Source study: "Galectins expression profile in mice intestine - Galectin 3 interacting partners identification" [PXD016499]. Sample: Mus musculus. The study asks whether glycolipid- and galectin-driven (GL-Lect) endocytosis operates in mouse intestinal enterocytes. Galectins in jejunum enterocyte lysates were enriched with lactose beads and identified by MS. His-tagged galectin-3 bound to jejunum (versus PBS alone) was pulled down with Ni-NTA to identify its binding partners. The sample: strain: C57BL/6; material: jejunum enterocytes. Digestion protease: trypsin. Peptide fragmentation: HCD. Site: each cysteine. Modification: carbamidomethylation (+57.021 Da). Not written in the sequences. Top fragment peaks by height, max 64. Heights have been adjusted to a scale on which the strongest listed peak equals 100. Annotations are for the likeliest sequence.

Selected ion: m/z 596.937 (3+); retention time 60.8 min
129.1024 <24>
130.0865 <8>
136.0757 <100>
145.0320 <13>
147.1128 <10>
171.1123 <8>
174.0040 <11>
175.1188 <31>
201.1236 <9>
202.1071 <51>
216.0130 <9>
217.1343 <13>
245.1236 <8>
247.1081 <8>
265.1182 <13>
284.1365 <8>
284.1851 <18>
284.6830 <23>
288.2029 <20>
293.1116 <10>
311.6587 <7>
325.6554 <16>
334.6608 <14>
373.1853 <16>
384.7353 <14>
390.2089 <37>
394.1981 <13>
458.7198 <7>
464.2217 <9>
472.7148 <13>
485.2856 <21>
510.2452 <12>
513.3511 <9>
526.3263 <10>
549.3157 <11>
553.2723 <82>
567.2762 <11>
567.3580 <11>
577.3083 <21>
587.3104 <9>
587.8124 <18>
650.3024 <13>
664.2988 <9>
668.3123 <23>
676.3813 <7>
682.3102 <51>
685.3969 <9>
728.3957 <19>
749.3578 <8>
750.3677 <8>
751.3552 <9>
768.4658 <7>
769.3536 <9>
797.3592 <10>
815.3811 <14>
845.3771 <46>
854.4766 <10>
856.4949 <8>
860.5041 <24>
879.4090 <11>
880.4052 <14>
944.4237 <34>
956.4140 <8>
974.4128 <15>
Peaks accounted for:
175.1188	y1
390.2089	y3
553.2723	y4
682.3102	y5
845.3771	y6
974.4128	y7
373.1853	b3
510.2452	b4
284.1365	b5++
668.3123	b6
334.6608	b6++
815.3811	b7
944.4237	b8
472.7148	b8++
664.2988	y5-H2O
956.4140	y7-H2O
650.3024	b6-H2O
325.6554	b6-H2O++
217.1343	a2
265.1182	internal EY-CO
293.1116	internal EY
136.0757	immonium Y
ID: (+26.02)-FAQHGTFEYEYSQR
Reliability: likely, 80%